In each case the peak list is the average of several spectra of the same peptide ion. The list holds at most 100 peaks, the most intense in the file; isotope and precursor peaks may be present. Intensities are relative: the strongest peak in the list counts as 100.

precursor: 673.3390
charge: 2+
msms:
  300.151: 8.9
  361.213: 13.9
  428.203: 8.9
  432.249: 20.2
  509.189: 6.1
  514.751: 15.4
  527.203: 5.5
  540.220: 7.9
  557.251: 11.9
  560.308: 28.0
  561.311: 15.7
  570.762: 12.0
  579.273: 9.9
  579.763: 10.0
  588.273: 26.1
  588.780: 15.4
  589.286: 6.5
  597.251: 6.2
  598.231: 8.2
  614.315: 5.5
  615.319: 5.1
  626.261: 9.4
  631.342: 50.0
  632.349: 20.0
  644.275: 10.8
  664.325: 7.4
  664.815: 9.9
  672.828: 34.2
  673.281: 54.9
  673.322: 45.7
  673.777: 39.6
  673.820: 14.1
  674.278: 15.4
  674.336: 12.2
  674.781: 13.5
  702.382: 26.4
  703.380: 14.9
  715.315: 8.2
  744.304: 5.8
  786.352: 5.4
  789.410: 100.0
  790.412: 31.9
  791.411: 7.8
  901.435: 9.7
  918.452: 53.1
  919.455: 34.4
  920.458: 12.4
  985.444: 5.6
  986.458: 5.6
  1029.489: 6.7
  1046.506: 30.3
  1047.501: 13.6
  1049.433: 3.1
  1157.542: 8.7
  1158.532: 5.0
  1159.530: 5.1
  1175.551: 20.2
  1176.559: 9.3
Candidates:
1. AVEQESAAQAVSR (prob. 99%)
Formula: C54H92N18O22
Share of listed intensity explained: 78%
Cleavages seen: 9 of 12
Assigned peaks: 361.213 (y3) | 432.249 (y4) | 560.308 (y5) | 631.342 (y6) | 702.382 (y7) | 789.410 (y8) | 918.452 (y9) | 1046.506 (y10) | 1175.551 (y11) | 588.273 (y11²⁺) | 300.151 (b3) | 428.203 (b4) | 557.251 (b5) | 644.275 (b6) | 715.315 (b7) | 786.352 (b8) | 985.444 (b10) | 614.315 (y6-NH3) | 901.435 (y9-NH3) | 1029.489 (y10-NH3) | 514.751 (y10-H2O²⁺) | 1157.542 (y11-H2O) | 579.273 (y11-H2O²⁺) | 579.763 (y11-NH3²⁺) | 540.220 (b5-NH3) | 626.261 (b6-H2O) | 664.325 (precursor-H2O²⁺) | 664.815 (precursor-NH3²⁺) | 673.322 (precursor²⁺) | 561.311 (y5 iso1) | 588.780 (y11²⁺ iso1) | 589.286 (y11²⁺ iso2) | 632.349 (y6 iso1) | 673.820 (precursor²⁺ iso1) | 703.380 (y7 iso1) | 790.412 (y8 iso1) | 791.411 (y8 iso2) | 919.455 (y9 iso1) | 920.458 (y9 iso2) | 986.458 (b10 iso1) | 1047.501 (y10 iso1) | 1158.532 (y11-H2O iso1) | 1159.530 (y11-H2O iso2) | 1176.559 (y11 iso1)

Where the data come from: The biological source of the sample is Zea mays. Fragmentation was carried out by CID.